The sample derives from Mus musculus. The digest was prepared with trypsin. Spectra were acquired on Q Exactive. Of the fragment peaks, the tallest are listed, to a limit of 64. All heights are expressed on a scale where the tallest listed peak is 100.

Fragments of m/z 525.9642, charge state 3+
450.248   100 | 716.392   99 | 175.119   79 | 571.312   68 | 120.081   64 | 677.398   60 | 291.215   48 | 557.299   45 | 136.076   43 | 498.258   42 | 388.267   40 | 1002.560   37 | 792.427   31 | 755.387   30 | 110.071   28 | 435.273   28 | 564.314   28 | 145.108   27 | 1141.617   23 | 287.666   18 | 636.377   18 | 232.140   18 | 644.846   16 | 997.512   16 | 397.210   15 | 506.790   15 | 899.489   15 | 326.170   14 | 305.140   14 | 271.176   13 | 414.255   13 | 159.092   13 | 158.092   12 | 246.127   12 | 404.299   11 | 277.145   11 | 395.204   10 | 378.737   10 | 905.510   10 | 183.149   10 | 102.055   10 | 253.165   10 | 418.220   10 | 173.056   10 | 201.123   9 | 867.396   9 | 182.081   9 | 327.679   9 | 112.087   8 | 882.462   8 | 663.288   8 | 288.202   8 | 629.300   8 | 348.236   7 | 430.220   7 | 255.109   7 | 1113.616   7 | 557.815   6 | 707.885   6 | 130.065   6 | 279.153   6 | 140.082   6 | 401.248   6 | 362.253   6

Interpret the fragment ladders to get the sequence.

The precursor is at m/z 525.9642, its charge is 3+, and its neutral mass is 1574.871 Da.

y ladder as read from the C-terminus, with water plus a proton (19.018) as the base:
y1 175.119: +156.101 = R
y2 288.202: +113.083 = L/I
y3 435.273: +147.071 = F
y4 564.314: +129.041 = E
y5 677.398: +113.084 = L/I
y6 792.427: +115.029 = D
y7 905.510: +113.083 = L/I
y8 1002.560: +97.050 = P
From: last y ion; to: whole peptide (MH+); difference: 573.32 = an unresolved gap

b series | from N-terminus | start H+ (1.007):
b1 305.140: +304.133 = C(+57.02) with the terminal +144.10
b2 418.220: +113.080 = L/I
b? 899.489: +481.269 = an unresolved gap
b? 1141.617: +242.128 = a gap that may be E + L/I (this step gives no order)
Spacing between the final b ion and MH+ minus water: 416.25 = an unresolved gap

Across the two ladders, b 418.220 to the complement of y 1002.560: 156.11 = R

The matched peptide reads [+144.1021]-C[+57.0215]LRPLDIEFLR and has a calculated mass of 1574.872 Da. The ladders do not distinguish L from I.

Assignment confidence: high, 99%
Identified fragments:
102.055 imm(E)
112.087 imm(R-NH3)
120.081 imm(F)
145.108 whole tag
158.092 y1-NH3
175.119 y1
271.176 y2-NH3
277.145 a1
279.153 b3-NH3²⁺
287.666 b3²⁺
288.202 y2
305.140 b1
326.170 int PLD
327.679 b4-NH3²⁺
418.220 b2
435.273 y3
450.248 b6²⁺
506.790 b7²⁺
557.299 b3-NH3
564.314 y4
571.312 b8²⁺
636.377 y10²⁺
644.846 b9²⁺
677.398 y5
792.427 y6
882.462 b6-NH3
899.489 b6
905.510 y7
1002.560 y8
1113.616 a8
1141.617 b8